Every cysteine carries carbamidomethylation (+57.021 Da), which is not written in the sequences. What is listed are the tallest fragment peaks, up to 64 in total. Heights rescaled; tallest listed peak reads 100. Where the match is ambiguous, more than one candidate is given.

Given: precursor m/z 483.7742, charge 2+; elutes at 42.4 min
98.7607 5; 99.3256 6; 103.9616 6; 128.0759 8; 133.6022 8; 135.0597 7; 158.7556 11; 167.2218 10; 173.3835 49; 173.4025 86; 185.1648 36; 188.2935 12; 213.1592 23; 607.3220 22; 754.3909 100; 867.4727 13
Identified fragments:
mz,ion
607.3220,y5
754.3909,y6
867.4727,y7
213.1592,b2
185.1648,a2
Call: VLFN(+0.98)IFGR, 0.80

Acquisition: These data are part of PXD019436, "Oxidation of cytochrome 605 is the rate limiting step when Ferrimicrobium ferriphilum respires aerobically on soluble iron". Taxon: Ferrimicrobium acidiphilum DSM 19497. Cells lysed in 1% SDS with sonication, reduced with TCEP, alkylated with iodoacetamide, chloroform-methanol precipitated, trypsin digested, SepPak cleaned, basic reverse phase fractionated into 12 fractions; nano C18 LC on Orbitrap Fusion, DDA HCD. Conditions of this sample: run type: fraction series; strain: DSM 19497; material: cells; fraction: basic reverse phase fraction 06. Enzyme: trypsin. MS2 spectra: HCD, acquired on Orbitrap Fusion.